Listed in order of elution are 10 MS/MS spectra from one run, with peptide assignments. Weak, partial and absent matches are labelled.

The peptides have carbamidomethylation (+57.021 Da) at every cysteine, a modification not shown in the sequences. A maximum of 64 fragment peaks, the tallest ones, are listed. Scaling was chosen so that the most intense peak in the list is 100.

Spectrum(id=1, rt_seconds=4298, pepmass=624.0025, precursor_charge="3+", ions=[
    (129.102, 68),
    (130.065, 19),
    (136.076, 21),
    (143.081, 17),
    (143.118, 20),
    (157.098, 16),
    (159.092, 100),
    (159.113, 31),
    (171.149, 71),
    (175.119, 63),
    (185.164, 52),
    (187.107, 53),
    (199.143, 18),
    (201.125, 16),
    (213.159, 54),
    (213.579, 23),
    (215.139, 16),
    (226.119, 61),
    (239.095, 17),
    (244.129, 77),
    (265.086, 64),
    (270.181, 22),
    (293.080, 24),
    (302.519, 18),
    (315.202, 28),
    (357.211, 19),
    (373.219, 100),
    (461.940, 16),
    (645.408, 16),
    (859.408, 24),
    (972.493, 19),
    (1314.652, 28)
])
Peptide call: VSGVLVVDQLSFHDPTR selected as M+1
Match confidence: 0.90
Runners-up: n/a
Bond coverage: 7 of 16
Explained peaks: a2 at 159.113; y1 at 175.119; b2 at 187.107; b3-H2O at 226.119; b3 at 244.129; GVL internal at 270.181; SGVL internal at 357.211; y3 at 373.219; y7 at 859.408; y8 at 972.493; y11 at 1314.652

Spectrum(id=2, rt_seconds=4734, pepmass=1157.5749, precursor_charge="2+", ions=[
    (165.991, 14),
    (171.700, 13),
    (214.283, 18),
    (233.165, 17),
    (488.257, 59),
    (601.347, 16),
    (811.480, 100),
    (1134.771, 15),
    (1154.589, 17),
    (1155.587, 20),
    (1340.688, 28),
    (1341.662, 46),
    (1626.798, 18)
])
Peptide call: FIQNGQADVWNNDPLLGQQR selected as M+1
Match confidence: 0.50
Runners-up: FIQNGQADVWNN(+0.98)DPLLGQQR [0.20]; FIQNGQADVWN(+0.98)NDPLLGQQR [0.15]
Explained peaks (first sequence): a2 at 233.165; y4 at 488.257; y5 at 601.347; y7 at 811.480; y10 at 1154.589; y10 iso1 at 1155.587; y11 at 1340.688

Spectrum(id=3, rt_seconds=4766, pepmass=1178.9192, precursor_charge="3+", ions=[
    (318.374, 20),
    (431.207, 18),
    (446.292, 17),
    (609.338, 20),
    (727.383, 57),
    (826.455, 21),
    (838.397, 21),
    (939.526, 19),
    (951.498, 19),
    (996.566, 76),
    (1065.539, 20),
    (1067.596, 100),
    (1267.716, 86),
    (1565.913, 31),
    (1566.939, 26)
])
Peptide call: HASISINDLNNSEDLQDGDQVTVAGLVTSVQHR selected as M+2
Match confidence: 0.85
Runners-up: n/a
Bond coverage: 10 of 32
Explained peaks: b6 at 609.338; y6 at 727.383; y7 at 826.455; b8 at 838.397; y8 at 939.526; b9 at 951.498; y9 at 996.566; b10 at 1065.539; y10 at 1067.596; y12 at 1267.716

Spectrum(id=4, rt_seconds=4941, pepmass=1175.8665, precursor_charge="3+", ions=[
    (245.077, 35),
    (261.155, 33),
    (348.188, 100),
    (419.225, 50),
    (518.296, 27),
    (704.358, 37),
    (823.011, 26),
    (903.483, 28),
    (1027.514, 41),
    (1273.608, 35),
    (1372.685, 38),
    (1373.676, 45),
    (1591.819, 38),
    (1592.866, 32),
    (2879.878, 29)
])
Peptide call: ELGELRDVDM(+15.99)VVYDEDFDYDDAAKDAVASNK selected as M+2
Match confidence: 0.90
Runners-up: n/a
Bond coverage: 9 of 30
Explained peaks: DE internal at 245.077; y2 at 261.155; y3 at 348.188; y4 at 419.225; y5 at 518.296; y7 at 704.358; y9 at 903.483; b9 at 1027.514; b11 at 1273.608; b12 at 1372.685

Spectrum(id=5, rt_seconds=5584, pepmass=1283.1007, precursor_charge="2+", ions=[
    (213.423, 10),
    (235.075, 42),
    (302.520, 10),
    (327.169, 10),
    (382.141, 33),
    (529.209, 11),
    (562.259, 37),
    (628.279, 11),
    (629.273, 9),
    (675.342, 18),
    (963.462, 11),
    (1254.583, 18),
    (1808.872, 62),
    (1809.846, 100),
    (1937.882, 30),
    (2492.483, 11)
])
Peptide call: M(+15.99)SFFVQPTQEVYEGMVIGENSR selected as M+1
Match confidence: 0.75
Runners-up: M(+15.99)SFFVQPTQ(+0.98)EVYEGMVIGENSR [0.05]; M(+15.99)SFFVQ(+0.98)PTQEVYEGMVIGENSR [0.05]
Protein match: Translational GTPase TypA (typA, A0ACD4B2Q7) | Protein positions: 534-555
Explained peaks (first sequence): b2 at 235.075; QPT internal at 327.169; b3 at 382.141; b4 at 529.209; y5 at 562.259; b5 at 628.279; y6 at 675.342; y11 at 1254.583; y16 at 1808.872

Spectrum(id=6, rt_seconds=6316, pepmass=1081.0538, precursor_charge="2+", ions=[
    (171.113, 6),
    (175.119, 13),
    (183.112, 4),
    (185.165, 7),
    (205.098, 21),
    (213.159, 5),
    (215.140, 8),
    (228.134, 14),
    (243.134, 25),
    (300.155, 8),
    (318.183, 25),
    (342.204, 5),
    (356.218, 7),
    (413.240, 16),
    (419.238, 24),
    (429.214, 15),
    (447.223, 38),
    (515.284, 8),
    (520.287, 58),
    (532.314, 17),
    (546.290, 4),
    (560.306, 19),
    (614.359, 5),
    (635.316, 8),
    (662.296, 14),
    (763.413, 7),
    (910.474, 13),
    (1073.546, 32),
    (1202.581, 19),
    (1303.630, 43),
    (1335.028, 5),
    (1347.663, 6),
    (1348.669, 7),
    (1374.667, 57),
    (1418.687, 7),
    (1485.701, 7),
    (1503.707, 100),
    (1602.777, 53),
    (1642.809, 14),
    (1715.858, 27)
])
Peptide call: MPATRDFTAPGGTALDNLGVR selected as M+1
Match confidence: 0.60
Runners-up: ADLFIGRPWVVCRDAETR [0.10]
Explained peaks (first sequence): y1 at 175.119; b12 at 1202.581; b13 at 1303.630; b14 at 1374.667; b16 at 1602.777

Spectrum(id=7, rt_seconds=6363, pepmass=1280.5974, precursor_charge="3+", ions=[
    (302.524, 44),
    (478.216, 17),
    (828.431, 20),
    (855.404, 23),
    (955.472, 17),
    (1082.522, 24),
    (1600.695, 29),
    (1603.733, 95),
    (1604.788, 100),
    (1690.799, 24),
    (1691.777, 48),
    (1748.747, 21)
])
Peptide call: LADSGLRDPDMQWDFWTLSPESAHQVTYLMGDR selected as M+2
Match confidence: 0.55
Runners-up: n/a
Explained peaks: y4 at 478.216; b8 at 828.431; y7 at 855.404; y9 at 1082.522; b14 at 1600.695; y14 at 1603.733; y15 at 1690.799

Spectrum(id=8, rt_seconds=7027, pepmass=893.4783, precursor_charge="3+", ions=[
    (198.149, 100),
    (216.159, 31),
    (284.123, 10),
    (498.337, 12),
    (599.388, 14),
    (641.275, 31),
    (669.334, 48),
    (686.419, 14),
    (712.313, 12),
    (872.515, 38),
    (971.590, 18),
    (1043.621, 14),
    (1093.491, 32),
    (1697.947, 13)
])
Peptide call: HVFDAVPADEIDAAALAVSVSTPLLR selected as M+1
Match confidence: 0.60
Runners-up: n/a
Explained peaks: PAD internal at 284.123; y4 at 498.337; y5 at 599.388; PADEID internal at 641.275; b6 at 669.334; y6 at 686.419; y8 at 872.515; y9 at 971.590

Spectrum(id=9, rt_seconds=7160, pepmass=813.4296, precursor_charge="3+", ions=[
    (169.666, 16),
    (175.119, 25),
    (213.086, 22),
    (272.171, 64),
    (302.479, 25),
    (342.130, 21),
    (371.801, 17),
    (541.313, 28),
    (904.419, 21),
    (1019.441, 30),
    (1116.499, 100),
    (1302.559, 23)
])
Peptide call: LTILNVLNAAIDAPDEM(+31.99)APTAPR
Match confidence: 0.40
Runners-up: n/a
Explained peaks: y1 at 175.119; PD internal at 213.086; y2 at 272.171; PDE internal at 342.130; y5 at 541.313; y8 at 904.419; y9 at 1019.441; y10 at 1116.499; y12 at 1302.559

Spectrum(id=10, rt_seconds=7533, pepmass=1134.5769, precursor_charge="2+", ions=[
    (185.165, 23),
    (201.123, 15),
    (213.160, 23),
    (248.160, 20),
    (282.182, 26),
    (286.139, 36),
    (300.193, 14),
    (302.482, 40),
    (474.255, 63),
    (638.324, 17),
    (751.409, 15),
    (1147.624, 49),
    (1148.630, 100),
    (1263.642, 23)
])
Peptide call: VISVFDEDVDPWLLASGTFR selected as M+2
Match confidence: 0.90
Runners-up: n/a
Bond coverage: 5 of 19
Explained peaks: a2 at 185.165; b2 at 213.160; b3-H2O at 282.182; b3 at 300.193; y6 at 638.324; y7 at 751.409; y10 at 1147.624; y10 iso1 at 1148.630

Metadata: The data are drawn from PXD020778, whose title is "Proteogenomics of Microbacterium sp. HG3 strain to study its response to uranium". Sample species: Microbacterium sp. Recorded for this sample: strain: HG3. Digestion of the proteins employed trypsin. Tandem mass spectra were obtained on Q Exactive HF.